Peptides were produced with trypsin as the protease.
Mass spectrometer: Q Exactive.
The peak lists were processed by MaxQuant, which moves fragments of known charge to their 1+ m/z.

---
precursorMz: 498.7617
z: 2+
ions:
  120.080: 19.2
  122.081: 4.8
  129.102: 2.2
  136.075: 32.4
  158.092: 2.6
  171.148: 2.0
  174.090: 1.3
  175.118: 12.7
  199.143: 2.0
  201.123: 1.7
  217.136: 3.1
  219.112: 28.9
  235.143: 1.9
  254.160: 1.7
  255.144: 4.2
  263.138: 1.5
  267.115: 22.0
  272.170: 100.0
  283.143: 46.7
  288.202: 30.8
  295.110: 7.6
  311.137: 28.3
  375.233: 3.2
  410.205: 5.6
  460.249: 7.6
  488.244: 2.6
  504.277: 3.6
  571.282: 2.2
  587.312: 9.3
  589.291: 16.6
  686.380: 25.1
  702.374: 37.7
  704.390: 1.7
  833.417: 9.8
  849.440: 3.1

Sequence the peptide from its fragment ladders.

Charge 2+ and m/z 498.7617 put the neutral mass of the precursor at 995.509 Da.

From a start of water plus a proton (19.018), the y ions read from the C-terminal end:
y1 175.118: +156.100 = R
y2 272.170: +97.052 = P
y4 488.244: +216.074 = maybe C + L/I, or D + T, or E + S; order not shown
y5 587.312: +99.068 = V
y6 686.380: +99.068 = V
y7 849.440: +163.060 = Y
From the final y ion to the whole peptide (MH+): 147.08 = F

The b ions, taken from the N-terminus, build up from a proton (1.007):
b2 311.137: +310.130 = maybe F + Y; order not shown
b3 410.205: +99.068 = V

Result: FYVV{216.074}PR, incomplete where a mass is shown.

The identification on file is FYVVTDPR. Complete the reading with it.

The gap of 216.074 is TD, calculated 216.075.
Calculated mass 995.508 Da; observed 995.509 Da.

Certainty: 0.99
Fragment assignments: 272.170 y2, 283.143 a2, 136.075 Imm-Y, 311.137 b2, 686.380 y6, 120.080 Imm-F, 175.118 y1, 587.312 y5, 410.205 b3, 255.144 y2-NH3, 849.440 y7, 488.244 y4, 158.092 y1-NH3, 171.148 internal VV-CO, 199.143 internal VV, 235.143 internal YV-CO, 254.160 y2-H2O, 201.123 internal VT, 263.138 internal YV